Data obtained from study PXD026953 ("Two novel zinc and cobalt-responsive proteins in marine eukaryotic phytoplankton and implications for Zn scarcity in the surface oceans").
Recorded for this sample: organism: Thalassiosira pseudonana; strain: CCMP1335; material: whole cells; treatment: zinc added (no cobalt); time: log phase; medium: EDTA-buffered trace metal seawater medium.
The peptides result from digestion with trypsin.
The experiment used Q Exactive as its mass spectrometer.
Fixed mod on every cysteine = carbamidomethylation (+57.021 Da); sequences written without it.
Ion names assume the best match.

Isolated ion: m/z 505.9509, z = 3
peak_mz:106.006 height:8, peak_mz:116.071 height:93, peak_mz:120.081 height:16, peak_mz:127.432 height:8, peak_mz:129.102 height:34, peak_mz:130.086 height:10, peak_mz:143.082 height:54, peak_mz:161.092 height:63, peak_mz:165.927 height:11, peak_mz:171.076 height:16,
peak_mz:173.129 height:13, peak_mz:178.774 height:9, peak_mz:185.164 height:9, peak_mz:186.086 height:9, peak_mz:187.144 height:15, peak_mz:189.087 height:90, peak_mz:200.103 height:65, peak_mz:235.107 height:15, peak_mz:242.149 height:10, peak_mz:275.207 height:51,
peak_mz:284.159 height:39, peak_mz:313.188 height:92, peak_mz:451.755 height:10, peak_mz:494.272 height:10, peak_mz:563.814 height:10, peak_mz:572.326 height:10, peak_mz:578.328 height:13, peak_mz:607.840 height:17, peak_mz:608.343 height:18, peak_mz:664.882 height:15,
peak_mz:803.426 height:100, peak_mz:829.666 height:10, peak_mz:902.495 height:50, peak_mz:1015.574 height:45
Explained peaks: y2 275.207, y7 803.426, y8 902.495, y8 2+ 451.755, y9 1015.574, y10 2+ 572.326, y11 2+ 607.840, b2 189.087, y1-H2O 129.102, y1-NH3 130.086, y10-NH3 2+ 563.814, b2-H2O 171.076, b3-H2O 284.159, a2 161.092, int GQ 186.086, int AQ 200.103, int QL 242.149, int IAQ 313.188, y11 2+ 13C 608.343
Best candidate: STIAQLVGQLDDKK
Confidence: firm, 99%
Chemical formula: C65H114N18O23
Mass error: +0.3 ppm
Matched intensity: 71%
Bond coverage: 7 of 13
Protein: ATP synthase subunit alpha (atpA, B8C6C6)
Protein positions: 242-255
Residues the ladder does not order: S1-T2, G8-D12